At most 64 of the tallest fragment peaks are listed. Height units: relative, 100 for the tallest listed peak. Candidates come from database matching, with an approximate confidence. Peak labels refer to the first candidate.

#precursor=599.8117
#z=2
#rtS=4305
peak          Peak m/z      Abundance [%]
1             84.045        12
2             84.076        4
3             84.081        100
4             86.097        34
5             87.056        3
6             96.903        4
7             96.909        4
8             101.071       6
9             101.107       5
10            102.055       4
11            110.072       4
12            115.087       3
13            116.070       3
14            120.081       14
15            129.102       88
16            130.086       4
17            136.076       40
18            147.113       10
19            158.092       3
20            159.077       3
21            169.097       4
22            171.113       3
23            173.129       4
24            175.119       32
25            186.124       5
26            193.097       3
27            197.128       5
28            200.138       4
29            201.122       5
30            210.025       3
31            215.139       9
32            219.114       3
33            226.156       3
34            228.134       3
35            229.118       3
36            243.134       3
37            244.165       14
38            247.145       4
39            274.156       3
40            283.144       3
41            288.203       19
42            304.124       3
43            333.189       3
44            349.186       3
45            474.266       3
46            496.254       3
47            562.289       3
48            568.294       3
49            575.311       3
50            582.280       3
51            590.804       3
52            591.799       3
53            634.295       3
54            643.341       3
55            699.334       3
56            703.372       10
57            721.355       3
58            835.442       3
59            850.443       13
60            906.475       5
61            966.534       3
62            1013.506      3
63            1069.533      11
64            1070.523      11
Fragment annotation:
Imm-K-17	84.081
Imm-Y	136.076
Imm-L/I	86.097
y1	175.119
y2	288.203
Imm-F	120.081
y7	850.443
Imm-E-18	84.045
y9	1070.523
y6	703.372
Imm-Q	101.071
a1	101.107
b2	186.124
Imm-E	102.055
b2-17	169.097
y5	575.311
y1-17	158.092
y4	474.266
b4	496.254
y8	1013.506
p-18^2+	590.804
b3	349.186
Best hit: KGYFQTGELR
Reliability: confident
PTMs: none
Chemical formula: C54H83N15O16
Calculated mass: 1197.6142 Da
Error: -4.5 ppm
Matched intensity: 56%
Precursor neutral mass: 1197.609 Da

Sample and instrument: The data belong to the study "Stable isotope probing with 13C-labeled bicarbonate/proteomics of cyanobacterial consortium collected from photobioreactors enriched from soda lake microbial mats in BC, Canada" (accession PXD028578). Sample source (organism): Phormidium sp. OSCR. Sample conditions: material: cell pellet; treatment: 13C-bicarbonate (2% 13C); setting: stirred photobioreactor, 16:8 h light:dark. For digestion, trypsin was used. Instrument = Q Exactive; fragmentation = HCD.